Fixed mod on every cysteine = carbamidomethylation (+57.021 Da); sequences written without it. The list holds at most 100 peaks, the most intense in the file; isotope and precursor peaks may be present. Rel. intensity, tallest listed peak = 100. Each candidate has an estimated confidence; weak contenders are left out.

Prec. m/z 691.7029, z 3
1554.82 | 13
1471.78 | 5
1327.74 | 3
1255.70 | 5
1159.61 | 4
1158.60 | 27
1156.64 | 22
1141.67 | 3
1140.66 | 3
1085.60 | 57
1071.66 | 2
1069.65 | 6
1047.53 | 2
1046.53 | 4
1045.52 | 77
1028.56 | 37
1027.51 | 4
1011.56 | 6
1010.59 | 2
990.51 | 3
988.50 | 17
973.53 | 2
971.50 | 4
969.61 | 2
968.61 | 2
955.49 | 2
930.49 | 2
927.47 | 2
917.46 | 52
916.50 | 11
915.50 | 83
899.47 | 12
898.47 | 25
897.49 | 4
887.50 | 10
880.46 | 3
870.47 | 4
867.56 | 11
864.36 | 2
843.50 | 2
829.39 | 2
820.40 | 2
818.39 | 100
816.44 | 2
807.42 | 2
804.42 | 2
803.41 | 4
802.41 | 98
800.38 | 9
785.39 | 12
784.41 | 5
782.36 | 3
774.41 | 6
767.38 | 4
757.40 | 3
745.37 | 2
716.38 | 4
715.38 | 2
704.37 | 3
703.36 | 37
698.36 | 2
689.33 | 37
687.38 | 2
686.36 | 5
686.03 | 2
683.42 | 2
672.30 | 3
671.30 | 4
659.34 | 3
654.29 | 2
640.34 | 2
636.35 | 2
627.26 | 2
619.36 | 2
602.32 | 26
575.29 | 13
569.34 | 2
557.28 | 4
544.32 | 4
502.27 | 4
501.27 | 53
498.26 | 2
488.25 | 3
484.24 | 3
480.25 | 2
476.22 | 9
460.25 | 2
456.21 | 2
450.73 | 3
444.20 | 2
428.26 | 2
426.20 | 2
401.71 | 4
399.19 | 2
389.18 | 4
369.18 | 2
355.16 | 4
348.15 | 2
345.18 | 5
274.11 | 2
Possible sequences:
#1 SPYQVNLLIGAVDTTPEQK	very high
Modified residues: none
Calculated monoisotopic mass: 2072.0790 Da
Explained intensity: 82%
Cleavages seen: 13 of 18
Order taken from the database: S1-Y3, P16-K19
Fragment assignments: y(4) = 501.27, y(5) = 602.32, y(6) = 703.36, y(7) = 818.39, y(8) = 917.46, y(9) = 988.50, y(10) = 1045.52, y(11) = 1158.60, y(12)++ = 636.35, b(3) = 348.15, b(4) = 476.22, b(5) = 575.29, b(6) = 689.33, b(7) = 802.41, b(8) = 915.50, b(10) = 1085.60, b(11) = 1156.64, b(14) = 1471.78, y(4)-NH3 = 484.24, y(7)-H2O = 800.38, y(8)-NH3++ = 450.73, y(10)-H2O = 1027.51, b(7)-H2O = 784.41, b(7)-NH3 = 785.39, b(8)-H2O = 897.49, b(8)-NH3 = 898.47, b(9)-NH3 = 1011.56, b(15)-H2O = 1554.82, a(8) = 887.50, prec-NH3+++ = 686.03, int. PEQ = 355.16, int. PYQ = 389.18, int. PYQV = 488.25, int. PYQVNL = 715.38, y(4) iso1 = 502.27, prec-NH3+++ iso1 = 686.36, y(6) iso1 = 704.37, b(7) iso1 = 803.41, b(7) iso2 = 804.42, b(8)-NH3 iso1 = 899.47, b(8) iso1 = 916.50, y(10) iso1 = 1046.53, y(10) iso2 = 1047.53, y(11) iso1 = 1159.61

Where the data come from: Species of origin: Phytophthora nicotianae. The study asks which membrane proteins of Phytophthora parasitica zoospores could mediate environmental sensing, and whether they are polarized between flagella and cell body. Flagella and cell bodies were separated by vortexing, enriched for membrane proteins, gel-fractionated into bands and analysed by label-free LC-MS/MS in four biological replicates per fraction. Conditions of this sample: material: zoospore flagella membrane fraction; time: zoospore stage; medium: V8 liquid medium, then 2% water agar for 7 days, zoospores released in water; extract: membrane-enriched (Mem-PER), SDS-PAGE gel band in-gel tryptic digest. Proteins were proteolysed with trypsin. The mass spectrometer was timsTOF Pro.